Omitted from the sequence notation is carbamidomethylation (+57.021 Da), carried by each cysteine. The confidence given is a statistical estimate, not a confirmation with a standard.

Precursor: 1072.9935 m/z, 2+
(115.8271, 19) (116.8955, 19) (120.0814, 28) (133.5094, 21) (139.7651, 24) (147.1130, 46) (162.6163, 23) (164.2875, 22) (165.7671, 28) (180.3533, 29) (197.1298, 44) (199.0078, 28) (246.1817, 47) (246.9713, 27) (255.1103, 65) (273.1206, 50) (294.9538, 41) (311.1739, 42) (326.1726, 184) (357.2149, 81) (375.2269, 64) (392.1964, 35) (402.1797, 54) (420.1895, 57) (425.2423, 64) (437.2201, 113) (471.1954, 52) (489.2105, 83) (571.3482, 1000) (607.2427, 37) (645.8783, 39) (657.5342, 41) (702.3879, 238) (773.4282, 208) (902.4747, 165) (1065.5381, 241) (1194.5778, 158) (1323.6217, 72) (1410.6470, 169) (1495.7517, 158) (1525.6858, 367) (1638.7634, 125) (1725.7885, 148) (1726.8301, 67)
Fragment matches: 147.1130 [y1], 246.1817 [y2], 375.2269 [y3], 571.3482 [y5], 702.3879 [y6], 773.4282 [y7], 902.4747 [y8], 1065.5381 [y9], 1194.5778 [y10], 1323.6217 [y11], 1410.6470 [y12], 1525.6858 [y13], 1638.7634 [y14], 1725.7885 [y15], 273.1206 [b4], 420.1895 [b5], 357.2149 [y3-H2O], 255.1103 [b4-H2O], 402.1797 [b5-H2O], 489.2105 [b6-H2O], 392.1964 [a5], 197.1298 [internal PV], 326.1726 [internal PVE], 425.2423 [internal PVEV], 120.0814 [imm(F)]
Likeliest peptide: AGGSFSIDSEEYEAMPVEVK (99%)
Mods: none
Formula: C93H141N21O35S
Share of listed intensity explained: 82%
Bonds covered: 15 of 19
Species: Homo sapiens
Measured neutral mass: 2143.972 Da

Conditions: The origin of the sample is Homo sapiens. Method used for fragmentation: HCD.